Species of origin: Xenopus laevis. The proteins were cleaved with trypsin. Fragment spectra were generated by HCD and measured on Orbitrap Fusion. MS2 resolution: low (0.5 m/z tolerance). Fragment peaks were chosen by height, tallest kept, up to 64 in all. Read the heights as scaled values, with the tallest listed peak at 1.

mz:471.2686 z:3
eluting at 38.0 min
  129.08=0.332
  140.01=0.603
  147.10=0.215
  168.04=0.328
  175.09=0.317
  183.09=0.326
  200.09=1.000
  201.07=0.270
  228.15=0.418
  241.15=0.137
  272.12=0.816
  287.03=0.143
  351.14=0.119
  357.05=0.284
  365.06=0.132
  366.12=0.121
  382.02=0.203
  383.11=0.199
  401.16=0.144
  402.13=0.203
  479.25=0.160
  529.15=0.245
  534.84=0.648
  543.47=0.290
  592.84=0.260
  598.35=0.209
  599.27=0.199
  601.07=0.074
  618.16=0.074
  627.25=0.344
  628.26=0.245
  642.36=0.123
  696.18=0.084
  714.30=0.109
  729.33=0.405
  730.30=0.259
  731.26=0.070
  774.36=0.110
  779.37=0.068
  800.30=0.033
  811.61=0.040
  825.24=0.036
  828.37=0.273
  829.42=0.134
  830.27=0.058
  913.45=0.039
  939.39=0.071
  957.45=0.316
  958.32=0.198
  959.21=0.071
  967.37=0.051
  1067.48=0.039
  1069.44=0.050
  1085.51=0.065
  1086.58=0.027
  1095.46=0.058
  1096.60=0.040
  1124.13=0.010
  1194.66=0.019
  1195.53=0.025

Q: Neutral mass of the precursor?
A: By the relation M = (m/z − 1.00728) × 3, M is 1410.784 Da.

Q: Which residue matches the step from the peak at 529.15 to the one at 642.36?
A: The gap comes to 113.21. The residue that fits is leucine or isoleucine (L/I), residue mass 113.08.

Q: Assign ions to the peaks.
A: 175.09 is y1 +R, 272.12 is y2 +P, 401.16 is y3 +E, 529.15 is y4 +K, 642.36 is y5 +L, 729.33 is y6 +S, 365.06 is y6^2+, 828.37 is y7 +V, 957.45 is y8 +E, 479.25 is y8^2+, 1085.51 is y9 +Q, 543.47 is y9^2+, 592.84 is y10^2+ +V, 228.15 is b2 +NL, 939.39 is y8-18, 1067.48 is y9-18, 200.09 is a2, 829.42 is y7 M+1, 958.32 is y8 M+1, 1086.58 is y9 M+1

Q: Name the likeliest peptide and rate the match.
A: {"NLVQEVSLKEPR": "99%"}

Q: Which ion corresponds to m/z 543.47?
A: The peak at m/z 543.47 is y9^2+: the last 9 residues (QEVSLKEPR), charge 2+.

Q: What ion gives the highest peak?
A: At m/z 200.09 the ion is a2, which denotes the first 2 residues (NL), charge 1+, minus CO.

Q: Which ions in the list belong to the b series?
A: b2.

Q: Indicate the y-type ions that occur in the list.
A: y1, y2, y3, y4, y5, y6, y7, y8, y9 and y10.